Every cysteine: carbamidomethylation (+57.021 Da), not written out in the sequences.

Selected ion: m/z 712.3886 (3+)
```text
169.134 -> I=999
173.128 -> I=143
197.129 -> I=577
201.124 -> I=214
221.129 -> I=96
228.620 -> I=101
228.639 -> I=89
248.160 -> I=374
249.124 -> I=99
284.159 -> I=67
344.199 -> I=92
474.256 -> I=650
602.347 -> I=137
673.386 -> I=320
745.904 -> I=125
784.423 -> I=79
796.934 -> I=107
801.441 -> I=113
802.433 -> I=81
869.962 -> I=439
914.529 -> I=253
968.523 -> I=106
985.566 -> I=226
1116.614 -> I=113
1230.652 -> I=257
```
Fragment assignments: PV-28 internal (169.134), y4 (474.256), PV internal (197.129), y15^2+ (869.962), y2 (248.160), y6 (673.386), y11 (1230.652), y8 (914.529), y9 (985.566), b2 (201.124), a2 (173.128), y5 (602.347), y13^2+ (745.904), y7 (801.441), y10 (1116.614), FT internal (249.124), FT-28 internal (221.129), PVF internal (344.199), y7-17 (784.423), SPV internal (284.159)
Putative peptide: LSPVFTFLNMALQAKPETK (near certain, 99%)
Elemental formula: C99H159N23O27S
Explained intensity: 92%
Cleavages seen: 12 of 18
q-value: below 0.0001
From protein: Esterase lipase family protein FzeB (fzeB, A0A0H3CDE1)
Taxon: Caulobacter vibrioides
Neutral mass: 2134.144 Da
Residues whose order the peaks leave open: L1-S2, P3-V4, F5-T6, F7-L8, P16-E17, T18-K19

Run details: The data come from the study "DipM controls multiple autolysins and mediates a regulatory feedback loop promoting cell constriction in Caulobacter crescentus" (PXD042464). Organism(s): Caulobacter vibrioides. Conditions of this sample: strain: NA1000 derivative; material: cells; extract: anti-FLAG co-immunoprecipitation after formaldehyde crosslinking. Protein digestion was performed with trypsin. MS instrument: Q Exactive Plus | fragmentation: HCD.